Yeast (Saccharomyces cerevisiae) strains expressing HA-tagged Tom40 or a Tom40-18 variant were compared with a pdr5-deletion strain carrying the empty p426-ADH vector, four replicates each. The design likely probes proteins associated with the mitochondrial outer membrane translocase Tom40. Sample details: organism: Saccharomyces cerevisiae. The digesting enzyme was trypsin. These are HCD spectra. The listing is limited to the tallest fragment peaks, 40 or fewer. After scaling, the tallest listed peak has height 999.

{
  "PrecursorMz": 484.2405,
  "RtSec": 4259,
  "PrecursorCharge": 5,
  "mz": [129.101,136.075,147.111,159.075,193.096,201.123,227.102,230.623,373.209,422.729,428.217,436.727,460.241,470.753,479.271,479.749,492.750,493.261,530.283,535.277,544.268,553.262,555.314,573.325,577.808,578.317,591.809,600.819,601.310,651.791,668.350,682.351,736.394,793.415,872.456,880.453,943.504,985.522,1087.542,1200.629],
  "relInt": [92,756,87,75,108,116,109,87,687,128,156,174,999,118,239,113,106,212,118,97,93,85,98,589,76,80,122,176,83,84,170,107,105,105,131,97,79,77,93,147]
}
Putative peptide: STAISLYSEM[Oxidation]SDEDVKEIKQK
Posterior probability: 0.25
Competing matches: DANKFHVTALGGTFDHIHDGHK - 0.10
More than one sequence is compatible with the scan.
Peak annotations for the leading candidate:
129.101	y1-H2O
136.075	immonium Y
147.111	y1
201.123	int IS
373.209	b4
460.241	b5
555.314	b6-H2O
573.325	b6
736.394	b7